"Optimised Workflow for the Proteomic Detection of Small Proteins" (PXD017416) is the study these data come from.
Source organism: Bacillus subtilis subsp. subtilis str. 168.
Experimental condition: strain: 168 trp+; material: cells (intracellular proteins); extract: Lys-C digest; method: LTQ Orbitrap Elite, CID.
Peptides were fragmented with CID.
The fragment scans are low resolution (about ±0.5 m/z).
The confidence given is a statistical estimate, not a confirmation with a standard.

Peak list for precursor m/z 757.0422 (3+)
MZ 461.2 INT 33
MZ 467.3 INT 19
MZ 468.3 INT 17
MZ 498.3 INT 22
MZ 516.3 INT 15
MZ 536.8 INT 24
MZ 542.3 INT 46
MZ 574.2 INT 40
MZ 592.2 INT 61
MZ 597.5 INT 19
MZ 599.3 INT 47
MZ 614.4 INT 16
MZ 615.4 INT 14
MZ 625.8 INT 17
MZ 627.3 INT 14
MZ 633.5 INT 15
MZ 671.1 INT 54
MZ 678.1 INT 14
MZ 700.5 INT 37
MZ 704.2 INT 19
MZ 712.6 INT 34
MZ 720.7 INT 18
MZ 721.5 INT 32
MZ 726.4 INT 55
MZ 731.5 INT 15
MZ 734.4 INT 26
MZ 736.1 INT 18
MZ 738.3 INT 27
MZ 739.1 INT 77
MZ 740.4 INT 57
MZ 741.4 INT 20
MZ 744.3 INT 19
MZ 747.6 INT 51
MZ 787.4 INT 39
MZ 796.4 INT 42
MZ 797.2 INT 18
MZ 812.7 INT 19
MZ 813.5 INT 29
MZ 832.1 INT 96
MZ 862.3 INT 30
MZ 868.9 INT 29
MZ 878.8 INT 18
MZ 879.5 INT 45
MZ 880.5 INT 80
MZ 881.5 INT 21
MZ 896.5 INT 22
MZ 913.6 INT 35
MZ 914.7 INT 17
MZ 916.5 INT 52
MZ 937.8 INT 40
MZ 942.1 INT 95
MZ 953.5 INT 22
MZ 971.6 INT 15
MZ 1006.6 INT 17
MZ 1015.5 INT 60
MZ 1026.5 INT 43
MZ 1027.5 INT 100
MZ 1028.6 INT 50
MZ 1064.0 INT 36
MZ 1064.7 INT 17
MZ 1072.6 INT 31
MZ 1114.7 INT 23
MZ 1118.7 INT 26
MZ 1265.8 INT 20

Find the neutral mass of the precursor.
Neutral mass: 2268.105 Da; formula: (m/z − 1.00728) × 3.

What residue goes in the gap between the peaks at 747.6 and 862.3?
The two peaks differ by 114.7; this matches aspartate (D), residue mass 115.0.

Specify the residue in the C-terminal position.
K (lysine).

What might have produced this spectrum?
AADEGYASYRLPIDTIAEWK, probability 0.99

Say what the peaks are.
- 832.1: y14^2
- 942.1: y16^2
- 747.6: y6
- 599.3: b11^2
- 796.4: y13^2
- 1064.0: y18^2
- 913.6: y15^2
- 1072.6: y9
- 862.3: y7
- 868.9: b16^2
- 536.8: y9^2
- 812.7: b15^2
- 1006.6: y17^2
- 516.3: y4-17
- 678.1: b7

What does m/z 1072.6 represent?
The m/z 1072.6 peak is y9, meaning the last 9 residues (PIDTIAEWK), charge 1+.

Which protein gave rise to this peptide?
Putative NAD(P)H nitroreductase YdgI (ydgI, P96707), residues 190 to 209.